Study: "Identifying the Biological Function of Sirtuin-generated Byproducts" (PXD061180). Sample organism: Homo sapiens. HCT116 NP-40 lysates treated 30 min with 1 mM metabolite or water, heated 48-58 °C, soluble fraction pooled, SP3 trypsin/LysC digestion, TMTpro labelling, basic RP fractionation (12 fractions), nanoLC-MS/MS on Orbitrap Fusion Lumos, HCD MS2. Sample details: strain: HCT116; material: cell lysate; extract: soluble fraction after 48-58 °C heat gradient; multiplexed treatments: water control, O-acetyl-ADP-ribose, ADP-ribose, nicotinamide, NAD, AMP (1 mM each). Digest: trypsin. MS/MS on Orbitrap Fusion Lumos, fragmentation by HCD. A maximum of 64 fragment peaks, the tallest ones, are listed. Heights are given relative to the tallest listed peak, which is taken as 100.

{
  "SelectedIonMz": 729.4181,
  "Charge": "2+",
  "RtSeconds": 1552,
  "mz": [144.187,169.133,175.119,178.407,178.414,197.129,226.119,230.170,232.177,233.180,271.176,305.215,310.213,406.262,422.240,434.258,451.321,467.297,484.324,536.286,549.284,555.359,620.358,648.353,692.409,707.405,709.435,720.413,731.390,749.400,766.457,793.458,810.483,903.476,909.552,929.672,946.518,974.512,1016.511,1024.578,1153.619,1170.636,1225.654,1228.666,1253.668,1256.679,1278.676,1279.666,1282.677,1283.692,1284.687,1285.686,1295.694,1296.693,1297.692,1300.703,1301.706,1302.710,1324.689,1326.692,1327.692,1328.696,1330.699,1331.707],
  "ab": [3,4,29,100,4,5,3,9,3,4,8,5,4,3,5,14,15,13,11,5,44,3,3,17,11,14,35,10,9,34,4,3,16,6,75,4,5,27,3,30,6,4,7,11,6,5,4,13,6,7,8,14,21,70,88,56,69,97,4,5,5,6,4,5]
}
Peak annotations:
mz,ion
909.55,y9
549.28,b2
709.44,y7
749.40,b4
1024.58,y10
175.12,y1
974.51,b7
648.35,b3
810.48,y8
434.26,b1
467.30,y4-NH3
484.32,y4
692.41,y7-NH3
720.41,precursor-H2O^2+
731.39,b4-H2O
271.18,y2-NH3
903.48,b6
305.22,cleaved tag
946.52,a7
422.24,internal PGAPV
1170.64,b9
310.21,internal PVL
620.36,a3
555.36,y5
226.12,internal PGA
406.26,a1
793.46,y8-NH3
Peptide: [+304.2071]-EDVTPGAPVLR
ID confidence: secure
Close rivals: none found
PTMs: a TMTpro tag on the N-terminus; Monoisotopic mass: 1456.8210 Da; Explained intensity: 38%; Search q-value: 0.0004; From protein: Cadherin EGF LAG seven-pass G-type receptor 2 (CELSR2, Q9HCU4); Position in protein: 410-420; Taxon: Homo sapiens